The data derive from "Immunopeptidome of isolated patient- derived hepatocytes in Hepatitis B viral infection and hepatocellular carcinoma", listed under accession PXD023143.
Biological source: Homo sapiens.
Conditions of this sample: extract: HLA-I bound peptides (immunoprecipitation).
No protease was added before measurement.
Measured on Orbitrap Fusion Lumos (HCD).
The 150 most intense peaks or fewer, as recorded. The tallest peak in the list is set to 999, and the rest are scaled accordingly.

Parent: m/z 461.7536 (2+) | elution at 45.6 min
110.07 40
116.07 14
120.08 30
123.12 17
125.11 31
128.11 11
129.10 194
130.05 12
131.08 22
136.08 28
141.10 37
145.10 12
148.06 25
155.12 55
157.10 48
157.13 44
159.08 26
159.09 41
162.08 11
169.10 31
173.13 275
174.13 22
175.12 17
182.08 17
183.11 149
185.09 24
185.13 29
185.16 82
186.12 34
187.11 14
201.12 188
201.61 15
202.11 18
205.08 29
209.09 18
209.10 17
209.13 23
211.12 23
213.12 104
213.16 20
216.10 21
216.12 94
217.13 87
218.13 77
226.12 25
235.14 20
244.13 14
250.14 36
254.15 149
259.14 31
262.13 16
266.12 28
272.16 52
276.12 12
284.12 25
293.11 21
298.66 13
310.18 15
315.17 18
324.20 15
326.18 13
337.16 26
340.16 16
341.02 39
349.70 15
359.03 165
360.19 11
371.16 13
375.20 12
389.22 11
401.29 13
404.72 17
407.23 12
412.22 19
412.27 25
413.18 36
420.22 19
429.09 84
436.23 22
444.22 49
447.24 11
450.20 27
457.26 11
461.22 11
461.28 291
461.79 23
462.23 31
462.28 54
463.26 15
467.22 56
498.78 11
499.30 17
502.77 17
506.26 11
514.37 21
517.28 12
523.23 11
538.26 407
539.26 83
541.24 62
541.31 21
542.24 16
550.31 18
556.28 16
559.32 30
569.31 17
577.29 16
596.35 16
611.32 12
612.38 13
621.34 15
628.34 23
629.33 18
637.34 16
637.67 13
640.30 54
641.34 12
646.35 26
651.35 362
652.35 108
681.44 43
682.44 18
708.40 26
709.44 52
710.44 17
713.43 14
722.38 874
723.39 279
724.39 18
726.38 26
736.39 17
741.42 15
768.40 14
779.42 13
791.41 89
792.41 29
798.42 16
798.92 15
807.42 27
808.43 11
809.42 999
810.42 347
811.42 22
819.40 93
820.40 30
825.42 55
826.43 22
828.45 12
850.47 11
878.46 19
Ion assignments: y7 809.42, y6 722.38, y4 538.26, y5 651.35, y7 13C 810.42, y6 13C 723.39, a2 173.13, b2 201.12, b2-H2O 183.11, b3-H2O 254.15, y5 13C 652.35, y7-H2O 791.41, y4 13C 539.26, y3 467.22, b3 272.16, int AL-CO 157.13, y7-H2O 13C 792.41, int AL 185.13, imm(Y) 136.08, y3-NH3 450.20, int SA 159.08, int ALAR 412.27, int SA-CO 131.08, y7 13C2 811.42, a2 13C 174.13, y2-H2O 293.11, y6 13C2 724.39, y1 182.08, b7 741.42, a7 713.43, y5^2 326.18, b6 612.38
Ranking:
1) LSALAREY (almost certain)
Modifications: none; Elemental formula: C41H67N11O13; Theoretical neutral mass: 921.4920 Da; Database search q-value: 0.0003; Species: Homo sapiens